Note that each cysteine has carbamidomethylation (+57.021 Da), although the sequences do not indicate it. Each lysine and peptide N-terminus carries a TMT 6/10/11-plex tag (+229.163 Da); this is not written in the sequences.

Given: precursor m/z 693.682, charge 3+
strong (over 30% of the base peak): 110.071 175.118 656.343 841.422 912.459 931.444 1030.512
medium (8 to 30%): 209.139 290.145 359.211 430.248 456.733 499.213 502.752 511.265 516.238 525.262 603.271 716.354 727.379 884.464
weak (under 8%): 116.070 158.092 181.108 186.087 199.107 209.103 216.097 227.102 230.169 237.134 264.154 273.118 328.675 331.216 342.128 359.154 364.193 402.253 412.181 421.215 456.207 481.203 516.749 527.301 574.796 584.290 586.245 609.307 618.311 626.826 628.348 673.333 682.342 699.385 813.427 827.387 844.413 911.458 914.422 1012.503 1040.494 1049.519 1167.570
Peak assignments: imm(H) = 110.071; y1-17 = 158.092; y1 = 175.118; int(AH-28) = 181.108; int(AN) = 186.087; int(PE-28) = 199.107; int(AH) = 209.103; int(HV-28) = 209.139; int(SQ) = 216.097; int(PE) = 227.102; whole tag = 230.169; int(HV) = 237.134; y2-17 = 273.118; y2 = 290.145; a1 = 331.216; int(PED) = 342.128; b1 = 359.211; a2 = 402.253; int(PEAN) = 412.181; b2 = 430.248; y4-17 = 499.213; y4 = 516.238; b8-17^2+ = 516.749; b8^2+ = 525.262; b3 = 527.301; b9^2+ = 574.796; y10^2+ = 584.290; y5-17 = 586.245; y5 = 603.271; b10-18^2+ = 609.307; b10^2+ = 618.311; a4 = 628.348; b4 = 656.343; b11-18^2+ = 673.333; b11^2+ = 682.342; a5 = 699.385; y6 = 716.354; b5 = 727.379; a6 = 813.427; y7-17 = 827.387; b6 = 841.422; y7 = 844.413; a7 = 884.464; b7 = 912.459; y8-17 = 914.422; y8 = 931.444; y9-18 = 1012.503; y9 = 1030.512; b8 = 1049.519; y10 = 1167.570
Putative peptide: EAPEANAHVSQLSPEDR (prob. 99%)
Formula: C84[13C]4H140N25[15N]O32
Explained intensity: 91%
Species: Chlamydomonas reinhardtii

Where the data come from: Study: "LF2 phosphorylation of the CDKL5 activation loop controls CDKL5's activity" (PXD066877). The sample was taken from Chlamydomonas reinhardtii. The protease here was trypsin. These are HCD spectra.